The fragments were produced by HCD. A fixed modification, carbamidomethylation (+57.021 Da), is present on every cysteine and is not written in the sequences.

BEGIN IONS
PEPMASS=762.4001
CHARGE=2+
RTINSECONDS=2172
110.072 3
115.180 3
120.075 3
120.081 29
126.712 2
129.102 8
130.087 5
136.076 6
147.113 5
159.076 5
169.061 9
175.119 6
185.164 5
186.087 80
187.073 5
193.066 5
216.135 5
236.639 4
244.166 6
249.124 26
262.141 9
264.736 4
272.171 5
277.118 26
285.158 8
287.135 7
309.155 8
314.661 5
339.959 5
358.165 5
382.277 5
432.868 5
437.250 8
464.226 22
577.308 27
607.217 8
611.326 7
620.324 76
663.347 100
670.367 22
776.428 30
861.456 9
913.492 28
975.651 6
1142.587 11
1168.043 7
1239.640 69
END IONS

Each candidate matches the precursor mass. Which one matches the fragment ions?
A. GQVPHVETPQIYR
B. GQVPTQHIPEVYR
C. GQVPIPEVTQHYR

The answer is GQVPTQHIPEVYR, option B. Series b and y, matched ions: 6 for A, 12 for B and 6 for C.

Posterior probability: 99%
Identified fragments:
110.07  immonium H
136.08  immonium Y
169.06  b2-NH3
175.12  y1
186.09  b2
285.16  b3
437.25  y3
464.23  int PTQH
577.31  int PTQHI
611.33  b6
620.32  y10++
663.35  y5
776.43  y6
861.46  b8
913.49  y7
1142.59  y9
1239.64  y10